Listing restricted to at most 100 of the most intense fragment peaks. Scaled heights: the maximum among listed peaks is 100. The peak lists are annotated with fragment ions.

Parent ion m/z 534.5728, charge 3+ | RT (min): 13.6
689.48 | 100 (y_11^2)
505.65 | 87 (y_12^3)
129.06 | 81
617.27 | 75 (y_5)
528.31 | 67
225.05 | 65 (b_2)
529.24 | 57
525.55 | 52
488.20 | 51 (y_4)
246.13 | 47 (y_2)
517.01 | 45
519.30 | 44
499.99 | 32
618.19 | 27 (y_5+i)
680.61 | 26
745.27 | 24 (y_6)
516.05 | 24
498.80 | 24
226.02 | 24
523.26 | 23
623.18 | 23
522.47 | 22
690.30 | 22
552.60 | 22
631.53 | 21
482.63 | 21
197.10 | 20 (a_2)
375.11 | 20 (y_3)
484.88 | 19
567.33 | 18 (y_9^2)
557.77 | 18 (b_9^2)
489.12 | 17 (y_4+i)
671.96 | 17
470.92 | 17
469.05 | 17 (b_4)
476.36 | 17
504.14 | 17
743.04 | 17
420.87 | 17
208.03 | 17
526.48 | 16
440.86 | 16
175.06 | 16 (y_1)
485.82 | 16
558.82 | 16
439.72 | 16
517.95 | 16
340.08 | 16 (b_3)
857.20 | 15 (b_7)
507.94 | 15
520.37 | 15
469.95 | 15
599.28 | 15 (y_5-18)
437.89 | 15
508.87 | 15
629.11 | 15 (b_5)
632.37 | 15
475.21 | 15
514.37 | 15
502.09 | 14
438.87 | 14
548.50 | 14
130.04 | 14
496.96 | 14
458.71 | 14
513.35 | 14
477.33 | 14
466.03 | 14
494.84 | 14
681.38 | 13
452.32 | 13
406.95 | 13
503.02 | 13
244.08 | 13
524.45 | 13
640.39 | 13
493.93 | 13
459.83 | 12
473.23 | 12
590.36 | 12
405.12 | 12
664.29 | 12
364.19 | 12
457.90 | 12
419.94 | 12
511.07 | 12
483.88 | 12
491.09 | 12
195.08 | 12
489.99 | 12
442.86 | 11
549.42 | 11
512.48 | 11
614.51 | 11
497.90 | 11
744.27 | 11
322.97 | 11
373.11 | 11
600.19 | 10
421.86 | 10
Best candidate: SHDEC(cam)NNKEIEAR
How sure: secure
Next best: n/a
Elemental formula: C62H100N22O26S | Theoretical neutral mass: 1600.6900 Da | Error: +4.1 ppm | Share of listed intensity explained: 31% | Observed mass: 1600.697 Da

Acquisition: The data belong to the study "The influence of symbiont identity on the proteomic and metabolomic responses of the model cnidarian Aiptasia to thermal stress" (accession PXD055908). The sample was sourced from Exaiptasia diaphana. Experimental condition: material: host tissue fraction (symbionts removed). The protease used was trypsin. Instrument: Orbitrap Fusion Lumos (fragmentation by HCD). Expect fragment mass errors of up to 0.5 m/z.